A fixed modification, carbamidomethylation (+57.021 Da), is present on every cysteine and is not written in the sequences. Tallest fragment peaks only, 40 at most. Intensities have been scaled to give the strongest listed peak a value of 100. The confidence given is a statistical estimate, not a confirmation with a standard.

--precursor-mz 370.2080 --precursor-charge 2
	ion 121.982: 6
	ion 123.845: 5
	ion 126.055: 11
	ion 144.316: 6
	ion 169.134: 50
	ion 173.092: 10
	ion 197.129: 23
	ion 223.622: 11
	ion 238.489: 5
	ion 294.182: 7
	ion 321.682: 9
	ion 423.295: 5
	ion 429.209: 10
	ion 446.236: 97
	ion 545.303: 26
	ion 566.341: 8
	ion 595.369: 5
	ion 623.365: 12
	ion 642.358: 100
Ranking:
1) PPVPSSR - very strong
Mods: none
Molecular formula: C32H54N10O10
Precursor mass error: -1.3 ppm
Backbone bonds with an ion: 3 of 6
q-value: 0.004
From protein: Ankyrin repeat domain-containing protein 17 isoform X1 (LOC113496677, A0A7E5VUF2)
Location: 1489-1495
Cleavage: one end was not made by the enzyme
Interpreted peaks: 169.134 -> int PV-28 | 197.129 -> int PV | 223.622 -> y4^2 | 294.182 -> b3 | 321.682 -> y6^2 | 429.209 -> y4-17 | 446.236 -> y4 | 545.303 -> y5 | 642.358 -> y6

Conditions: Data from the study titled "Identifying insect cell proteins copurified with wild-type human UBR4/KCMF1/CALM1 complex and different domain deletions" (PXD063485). The sample under study is from Trichoplusia ni. Sample details: strain: High Five cells; material: purified recombinant human UBR4/KCMF1/CALM1 complex with copurified insect proteins; extract: HisTrap affinity and size-exclusion purification. The protease here was Asp-N. The spectra come from Orbitrap Exploris 480, and fragmentation was by HCD.